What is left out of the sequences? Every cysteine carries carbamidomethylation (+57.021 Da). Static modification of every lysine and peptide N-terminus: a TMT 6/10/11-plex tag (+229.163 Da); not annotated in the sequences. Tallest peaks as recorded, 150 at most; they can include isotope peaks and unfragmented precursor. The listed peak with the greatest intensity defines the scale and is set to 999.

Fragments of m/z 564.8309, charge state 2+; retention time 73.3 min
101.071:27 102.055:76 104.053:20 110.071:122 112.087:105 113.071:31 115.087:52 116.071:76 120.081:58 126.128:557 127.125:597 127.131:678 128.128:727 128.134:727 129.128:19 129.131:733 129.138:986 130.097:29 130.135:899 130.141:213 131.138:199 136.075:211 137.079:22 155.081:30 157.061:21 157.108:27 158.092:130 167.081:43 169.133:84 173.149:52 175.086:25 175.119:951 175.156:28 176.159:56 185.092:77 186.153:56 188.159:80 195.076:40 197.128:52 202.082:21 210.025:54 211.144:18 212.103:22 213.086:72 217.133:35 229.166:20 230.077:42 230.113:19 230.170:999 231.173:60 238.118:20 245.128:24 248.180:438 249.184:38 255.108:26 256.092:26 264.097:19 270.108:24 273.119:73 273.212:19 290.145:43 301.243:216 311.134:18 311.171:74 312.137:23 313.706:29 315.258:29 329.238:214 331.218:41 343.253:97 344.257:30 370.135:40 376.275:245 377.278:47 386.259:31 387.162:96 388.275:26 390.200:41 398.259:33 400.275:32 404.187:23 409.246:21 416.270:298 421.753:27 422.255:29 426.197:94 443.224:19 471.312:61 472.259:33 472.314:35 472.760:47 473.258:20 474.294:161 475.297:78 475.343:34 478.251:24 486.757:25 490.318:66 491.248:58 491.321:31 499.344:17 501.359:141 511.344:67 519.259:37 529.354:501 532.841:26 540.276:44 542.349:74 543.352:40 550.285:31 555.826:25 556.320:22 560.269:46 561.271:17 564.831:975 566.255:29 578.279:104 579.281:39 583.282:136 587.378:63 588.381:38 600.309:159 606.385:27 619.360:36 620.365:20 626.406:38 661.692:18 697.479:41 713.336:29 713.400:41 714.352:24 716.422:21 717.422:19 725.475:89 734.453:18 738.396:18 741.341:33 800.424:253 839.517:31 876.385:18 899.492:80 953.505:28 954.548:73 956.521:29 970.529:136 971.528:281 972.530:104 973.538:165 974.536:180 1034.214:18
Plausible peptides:
* VSLPVNDR: 99%
Modifications: only the fixed ones
Elemental formula: C46[13C]4H86N13[15N]O15
Mass error: -2.6 ppm
Intensity explained: 69%
Species: Mus musculus
Order not shown by the fragments: none
Annotated peaks: 112.087 -> imm. R-NH3, 126.128 -> tag reporter, 127.125 -> tag reporter, 127.131 -> tag reporter, 128.128 -> tag reporter, 128.134 -> tag reporter, 129.128 -> tag reporter, 129.131 -> tag reporter, 129.138 -> tag reporter, 130.135 -> tag reporter, 130.141 -> tag reporter, 131.138 -> tag reporter, 157.108 -> y1-H2O, 158.092 -> y1-NH3, 175.119 -> y1, 230.170 -> cleaved tag, 231.173 -> cleaved tag M+1, 273.119 -> y2-NH3, 290.145 -> y2, 301.243 -> a1, 311.171 -> int. PVN, 329.238 -> b1, 387.162 -> y3-NH3, 388.275 -> a2, 398.259 -> b2-H2O, 404.187 -> y3, 416.270 -> b2, 426.197 -> int. PVND, 501.359 -> a3, 511.344 -> b3-H2O, 529.354 -> b3, 555.826 -> p-H2O++, 556.320 -> p-NH3++, 564.831 -> p++, 583.282 -> y5-NH3, 600.309 -> y5, 626.406 -> b4, 697.479 -> a5, 713.400 -> y6, 725.475 -> b5, 800.424 -> y7, 839.517 -> b6, 954.548 -> b7

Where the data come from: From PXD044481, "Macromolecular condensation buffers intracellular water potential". The sample under study is from Mus musculus. Lysis in urea, Lys-C/trypsin digestion, TMT10plex labelling, pooled, basic pH reverse-phase fractionation into 18 fractions, nanoLC-MS/MS on Q Exactive Plus, data-dependent acquisition. Sample conditions: material: primary lung fibroblasts; tmt channels: control, hypoosmotic, hyperosmotic, low temperature, high temperature (duplicates) mixed in one run. Proteins were proteolysed with trypsin. Ion dissociation was performed by HCD.